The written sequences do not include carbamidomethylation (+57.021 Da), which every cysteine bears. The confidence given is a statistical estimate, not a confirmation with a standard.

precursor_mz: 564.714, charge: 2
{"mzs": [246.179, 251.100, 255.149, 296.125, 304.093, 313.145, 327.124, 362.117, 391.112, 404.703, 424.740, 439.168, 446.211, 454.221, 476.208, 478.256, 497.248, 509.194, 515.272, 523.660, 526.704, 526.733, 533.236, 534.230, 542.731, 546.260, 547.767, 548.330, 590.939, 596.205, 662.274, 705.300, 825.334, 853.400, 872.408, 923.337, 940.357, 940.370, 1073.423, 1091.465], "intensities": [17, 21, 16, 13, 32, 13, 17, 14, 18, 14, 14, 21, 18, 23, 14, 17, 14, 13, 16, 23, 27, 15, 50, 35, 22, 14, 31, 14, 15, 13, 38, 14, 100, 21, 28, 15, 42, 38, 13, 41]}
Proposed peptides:
- GMDYEGDGRE (prob. 99%)
Chemical formula: C44H65N13O20S; Intensity explained: 32%; Cleavages seen: 5 of 9; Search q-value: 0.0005; Protein match: TonB-dependent receptor (CCNA_00858, A0A0H3C6P3); Location: 272-281; Species: Caulobacter vibrioides; Measured neutral mass: 1127.413 Da; Stretches of unproven order: G1-M2, D7-E10
Labelled peaks:
y7: 825.33
y5: 533.24
y6: 662.27
y8: 940.37
b3: 304.09
y8-NH3: 923.34
y4: 476.21
b5: 596.21

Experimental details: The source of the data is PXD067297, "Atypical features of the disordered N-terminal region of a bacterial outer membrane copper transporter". The sample analysed here came from Caulobacter vibrioides NA1000. Experimental condition: strain: NA1000; medium: PYE. Enzymatic digestion was performed using trypsin. The measurements were made on timsTOF Pro.